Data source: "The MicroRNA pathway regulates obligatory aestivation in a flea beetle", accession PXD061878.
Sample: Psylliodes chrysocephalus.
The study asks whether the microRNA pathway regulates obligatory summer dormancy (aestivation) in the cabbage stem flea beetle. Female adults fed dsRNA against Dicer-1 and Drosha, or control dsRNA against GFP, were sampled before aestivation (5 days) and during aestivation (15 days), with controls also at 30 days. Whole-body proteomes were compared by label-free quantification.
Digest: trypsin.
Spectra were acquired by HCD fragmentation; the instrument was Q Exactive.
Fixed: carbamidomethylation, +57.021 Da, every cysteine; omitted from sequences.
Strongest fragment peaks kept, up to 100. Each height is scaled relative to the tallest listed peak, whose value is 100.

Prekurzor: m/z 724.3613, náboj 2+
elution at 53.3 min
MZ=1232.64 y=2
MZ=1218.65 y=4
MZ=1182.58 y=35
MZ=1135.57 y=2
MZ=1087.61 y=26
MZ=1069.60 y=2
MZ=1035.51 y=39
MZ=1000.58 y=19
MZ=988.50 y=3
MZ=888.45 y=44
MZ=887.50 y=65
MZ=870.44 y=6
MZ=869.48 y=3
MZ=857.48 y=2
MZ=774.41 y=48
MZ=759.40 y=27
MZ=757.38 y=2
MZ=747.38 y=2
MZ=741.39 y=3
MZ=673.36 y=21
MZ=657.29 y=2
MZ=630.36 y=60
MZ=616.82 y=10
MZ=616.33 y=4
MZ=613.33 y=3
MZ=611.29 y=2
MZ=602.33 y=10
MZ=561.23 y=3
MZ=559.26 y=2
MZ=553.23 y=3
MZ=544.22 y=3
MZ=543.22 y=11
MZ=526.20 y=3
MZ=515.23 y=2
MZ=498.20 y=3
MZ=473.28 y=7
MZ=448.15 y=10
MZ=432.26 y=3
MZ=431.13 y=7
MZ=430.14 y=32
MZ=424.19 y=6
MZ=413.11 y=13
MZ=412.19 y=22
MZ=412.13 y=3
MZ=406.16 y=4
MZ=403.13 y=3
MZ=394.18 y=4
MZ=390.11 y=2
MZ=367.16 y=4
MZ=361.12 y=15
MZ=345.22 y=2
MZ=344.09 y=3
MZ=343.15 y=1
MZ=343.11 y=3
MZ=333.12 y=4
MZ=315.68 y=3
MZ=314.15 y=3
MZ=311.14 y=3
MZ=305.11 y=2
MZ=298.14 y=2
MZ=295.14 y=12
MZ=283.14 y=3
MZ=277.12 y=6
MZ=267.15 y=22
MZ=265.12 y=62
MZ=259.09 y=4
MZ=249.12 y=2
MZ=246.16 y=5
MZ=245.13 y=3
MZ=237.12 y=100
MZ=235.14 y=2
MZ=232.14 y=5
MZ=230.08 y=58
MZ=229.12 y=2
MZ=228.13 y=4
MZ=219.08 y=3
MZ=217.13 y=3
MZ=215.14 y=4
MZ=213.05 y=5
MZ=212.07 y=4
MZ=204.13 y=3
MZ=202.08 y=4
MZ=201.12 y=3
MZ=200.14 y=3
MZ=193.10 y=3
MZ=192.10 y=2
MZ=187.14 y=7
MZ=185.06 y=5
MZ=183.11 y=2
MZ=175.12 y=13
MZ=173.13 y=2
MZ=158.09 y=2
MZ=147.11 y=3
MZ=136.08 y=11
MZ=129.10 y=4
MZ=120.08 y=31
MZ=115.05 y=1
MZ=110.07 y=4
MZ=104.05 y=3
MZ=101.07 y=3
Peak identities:
m/z 175.12: y_1 +R
m/z 246.16: y_2 +A
m/z 473.28: y_4 +NI
m/z 602.33: y_5 +E
m/z 673.36: y_6 +A
m/z 774.41: y_7 +T
m/z 887.50: y_8 +L
m/z 1000.58: y_9 +I
m/z 1087.61: y_10 +S
m/z 1218.65: y_11 +M
m/z 230.08: b_2 +DN
m/z 361.12: b_3 +M
m/z 448.15: b_4 +S
m/z 561.23: b_5 +I
m/z 158.09: y_1-NH3
m/z 869.48: y_8-H2O
m/z 1069.60: y_10-H2O
m/z 212.07: b_2-H2O
m/z 213.05: b_2-NH3
m/z 343.11: b_3-H2O
m/z 344.09: b_3-NH3
m/z 430.14: b_4-H2O
m/z 431.13: b_4-NH3
m/z 543.22: b_5-H2O
m/z 657.29: b_6-NH3
m/z 202.08: a_2
m/z 333.12: a_3
m/z 104.05: imm(M)
Match: DNMSILTAENIAR, 0.99
Calculated monoisotopic mass: 1446.7137 Da | Explained intensity: 37% | Bond coverage: 10 of 12 | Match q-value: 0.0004 | Protein: Glyoxylate reductase/hydroxypyruvate reductase (PSYICH_LOCUS36, A0A9P0CG54) | Protein positions: 296-308 | Protein's organism: Psylliodes chrysocephalus | Neutral mass: 1446.708 Da